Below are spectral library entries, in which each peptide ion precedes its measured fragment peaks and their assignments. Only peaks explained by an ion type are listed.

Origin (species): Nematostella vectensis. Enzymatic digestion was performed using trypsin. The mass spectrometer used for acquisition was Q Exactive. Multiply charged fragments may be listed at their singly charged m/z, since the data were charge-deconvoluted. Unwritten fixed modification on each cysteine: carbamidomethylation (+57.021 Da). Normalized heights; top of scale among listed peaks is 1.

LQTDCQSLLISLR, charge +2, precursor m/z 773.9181
{1305.682, 1.00} <y11>,
{242.150, 0.54} <b2>,
{375.235, 0.54} <y3>,
{175.119, 0.44} <y1>,
{1204.640, 0.39} <y10>,
{801.520, 0.36} <y7>,
{133.043, 0.32} <C(cam) immonium>,
{601.401, 0.27} <y5>,
{225.123, 0.26} <b2-NH3>,
{488.319, 0.25} <y4>,
{1089.608, 0.23} <y9>,
{1415.725, 0.16} <y12-H2O>
Conf.: 0.99

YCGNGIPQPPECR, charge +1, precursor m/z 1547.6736
{1529.644, 1.00} <p-H2O>,
{335.149, 0.62} <y2>,
{866.381, 0.49} <y7-NH3>,
{658.298, 0.33} <y5>,
{883.406, 0.30} <y7>,
{1224.582, 0.17} <y11>,
{1150.536, 0.09} <y10-NH3>,
{1053.508, 0.08} <y9>,
{890.380, 0.07} <b8>,
{1373.560, 0.05} <b12>,
{996.491, 0.04} <y8>,
{484.188, 0.03} <int(PPEC)>,
{709.291, 0.03} <int(PQPPEC)>,
{1167.562, 0.02} <y10>,
{324.154, 0.02} <int(PPE)>
Conf.: 0.99

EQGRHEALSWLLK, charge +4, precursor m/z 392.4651
{790.358, 1.00} <b7-H2O>,
{159.092, 0.89} <W immonium>,
{147.113, 0.75} <y1>,
{129.102, 0.68} <y1-H2O>,
{260.197, 0.59} <y2>,
{808.369, 0.56} <b7>,
{130.086, 0.54} <y1-NH3>,
{719.322, 0.52} <b6-H2O>,
{110.072, 0.45} <H immonium>,
{990.477, 0.41} <b9-H2O>,
{373.281, 0.39} <y3>,
{590.279, 0.22} <b5-H2O>,
{921.451, 0.20} <b8>,
{737.332, 0.18} <b6>
Conf.: 0.99

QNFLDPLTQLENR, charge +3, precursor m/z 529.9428
{120.081, 1.00} <F immonium>,
{760.392, 0.99} <y6>,
{659.347, 0.59} <y5>,
{175.119, 0.51} <y1>,
{600.272, 0.50} <b5-H2O>,
{952.521, 0.46} <y8-H2O>,
{418.204, 0.41} <y3>,
{618.287, 0.33} <b5>,
{289.162, 0.28} <y2>,
{642.321, 0.17} <y5-NH3>,
{321.172, 0.15} <y5-H2O++>
Conf.: 0.99

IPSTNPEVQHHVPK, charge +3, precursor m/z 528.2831
{1469.749, 1.00} <y13>,
{244.166, 0.38} <y2>,
{1070.574, 0.30} <y9>,
{1372.696, 0.26} <y12>,
{110.071, 0.18} <H immonium>,
{129.102, 0.15} <y1-H2O>,
{147.113, 0.11} <y1>,
{1285.661, 0.10} <y11>,
{226.155, 0.10} <y2-H2O>,
{1451.734, 0.08} <y13-H2O>,
{1184.618, 0.07} <y10>,
{400.183, 0.06} <int(PSTN)>,
{157.098, 0.06} <int(PS-CO)>,
{185.092, 0.06} <int(PS)>,
{617.350, 0.05} <y5>,
{211.144, 0.05} <b2>,
{183.149, 0.04} <a2>,
{844.478, 0.04} <y7>,
{130.086, 0.04} <y1-NH3>,
{343.235, 0.03} <y3>,
{678.344, 0.03} <y12-NH3++>
Conf.: 0.99

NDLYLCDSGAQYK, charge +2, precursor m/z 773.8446
{343.161, 1.00} <b3>,
{1041.462, 0.60} <y9>,
{230.077, 0.52} <b2>,
{928.385, 0.40} <y8>,
{1204.527, 0.39} <y10>,
{136.076, 0.34} <Y immonium>,
{129.102, 0.22} <y1-H2O>,
{653.322, 0.18} <y6>,
{768.358, 0.16} <y7>,
{506.223, 0.15} <b4>,
{147.113, 0.13} <y1>,
{202.082, 0.12} <a2>,
{315.165, 0.11} <a3>,
{438.235, 0.11} <y3>
Conf.: 0.99